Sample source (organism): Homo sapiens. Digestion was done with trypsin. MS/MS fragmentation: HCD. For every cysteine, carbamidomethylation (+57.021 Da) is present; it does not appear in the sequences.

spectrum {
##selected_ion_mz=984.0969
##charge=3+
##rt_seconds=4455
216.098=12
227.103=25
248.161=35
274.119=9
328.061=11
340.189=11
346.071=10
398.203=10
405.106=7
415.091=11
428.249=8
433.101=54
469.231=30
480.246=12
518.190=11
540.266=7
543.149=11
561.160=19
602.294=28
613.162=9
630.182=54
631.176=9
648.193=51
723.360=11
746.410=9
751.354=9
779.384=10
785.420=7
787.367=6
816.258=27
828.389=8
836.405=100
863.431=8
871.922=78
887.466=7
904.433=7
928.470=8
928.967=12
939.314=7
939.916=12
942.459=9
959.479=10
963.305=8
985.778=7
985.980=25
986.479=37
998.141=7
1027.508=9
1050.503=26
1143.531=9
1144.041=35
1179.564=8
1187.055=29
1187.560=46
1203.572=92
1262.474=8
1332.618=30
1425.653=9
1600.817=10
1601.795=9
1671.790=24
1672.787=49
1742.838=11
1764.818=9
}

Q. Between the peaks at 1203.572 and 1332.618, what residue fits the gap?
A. Difference 129.046, in line with glutamate (E) (residue mass 129.043).

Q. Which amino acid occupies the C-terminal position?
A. It is lysine (K).

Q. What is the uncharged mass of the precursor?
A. 2949.269 Da, which is the difference m/z − 1.00728 multiplied by 3.

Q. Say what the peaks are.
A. 248.161 -> y2 +TK, 746.410 -> y6, 1203.572 -> y10, 602.294 -> y10++, 1332.618 -> y11 +E, 723.360 -> y12++ +I, 1671.790 -> y14 +PE, 836.405 -> y14++, 1742.838 -> y15 +A, 871.922 -> y15++, 928.470 -> y16++ +I, 985.980 -> y17++ +D, 1050.503 -> y18++ +E, 1143.531 -> y19++ +W, 1187.055 -> y20++ +S, 561.160 -> b5-NH3, 648.193 -> b6-NH3, 963.305 -> b8-NH3, 1262.474 -> b11-NH3, 216.098 -> SQ internal, 227.103 -> PE internal, 274.119 -> SW internal, 340.189 -> PEI internal, 469.231 -> PEIE internal, 518.190 -> SWED internal, 928.967 -> y16++ M+1, 986.479 -> y17++ M+1, 1187.560 -> y20++ M+1

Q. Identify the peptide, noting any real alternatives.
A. CSDSQSWEDIAPEIEPCAENRLDTK (firm)

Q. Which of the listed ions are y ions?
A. y2, y6, y10, y11, y12, y14, y15, y16, y17, y18, y19 and y20.